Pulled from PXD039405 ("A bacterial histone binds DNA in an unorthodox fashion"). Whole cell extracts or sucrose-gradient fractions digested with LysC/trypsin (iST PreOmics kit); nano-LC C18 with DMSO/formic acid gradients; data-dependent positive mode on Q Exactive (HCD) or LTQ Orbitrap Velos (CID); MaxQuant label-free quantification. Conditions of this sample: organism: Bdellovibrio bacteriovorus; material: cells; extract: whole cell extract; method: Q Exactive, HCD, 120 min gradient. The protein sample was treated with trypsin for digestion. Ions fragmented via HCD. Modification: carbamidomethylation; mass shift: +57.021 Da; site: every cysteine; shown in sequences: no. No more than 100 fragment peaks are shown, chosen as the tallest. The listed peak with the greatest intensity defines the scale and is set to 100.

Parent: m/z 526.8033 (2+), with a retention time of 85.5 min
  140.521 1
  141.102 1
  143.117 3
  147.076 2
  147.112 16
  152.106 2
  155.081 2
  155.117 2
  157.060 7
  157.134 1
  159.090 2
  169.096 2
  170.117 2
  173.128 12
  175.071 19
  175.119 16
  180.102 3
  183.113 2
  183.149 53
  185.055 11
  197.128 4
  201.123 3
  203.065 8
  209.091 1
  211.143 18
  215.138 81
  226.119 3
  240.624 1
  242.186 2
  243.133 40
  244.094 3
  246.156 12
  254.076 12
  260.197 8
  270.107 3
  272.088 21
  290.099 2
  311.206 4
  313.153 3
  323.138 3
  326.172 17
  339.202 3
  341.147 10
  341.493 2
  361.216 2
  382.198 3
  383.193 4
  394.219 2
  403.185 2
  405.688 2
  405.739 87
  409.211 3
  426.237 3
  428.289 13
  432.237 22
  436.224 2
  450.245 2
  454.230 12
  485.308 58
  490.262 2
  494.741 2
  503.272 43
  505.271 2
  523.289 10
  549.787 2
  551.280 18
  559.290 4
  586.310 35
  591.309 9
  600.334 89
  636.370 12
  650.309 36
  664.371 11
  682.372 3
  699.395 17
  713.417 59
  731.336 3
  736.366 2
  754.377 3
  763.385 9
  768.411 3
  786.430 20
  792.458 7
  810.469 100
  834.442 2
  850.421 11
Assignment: LEPLDGPALK
Confidence: 0.85
Other possibilities: LEPLDGPAIK, 0.10
Leucine and isoleucine cannot be told apart here.
PTMs: none
Elemental formula: C48H81N11O15
Monoisotopic mass: 1051.5914 Da
Precursor mass error: +0.7 ppm
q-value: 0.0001
Precursor neutral mass: 1051.592 Da
Fragment ions under the best match:
* 810.469 = y8
* 600.334 = y6
* 405.739 = y8++
* 215.138 = a2
* 713.417 = y7
* 485.308 = y5
* 183.149 = internal PL-CO
* 243.133 = b2
* 551.280 = internal PLDGPA
* 211.143 = internal PL
* 326.172 = internal PLD
* 147.112 = y1
* 428.289 = y4
* 341.147 = internal DGPA
* 260.197 = y2
* 792.458 = y8-H2O
* 383.193 = internal PLDG
* 339.202 = internal GPAL
* 226.119 = internal GPA
* 270.107 = internal DGP
* 155.081 = internal GP
* 169.096 = internal PA
* 242.186 = y2-H2O
* 141.102 = internal PA-CO
Probable second peptide in the scan: DSSLM[Oxidation]AWAR, 2+, precursor 526.74. Ions: y1 175.119, b2 203.065, y2 246.156, b3 290.099, y3 432.237, y4 503.272, y5 650.309, y6 763.385, y7 850.421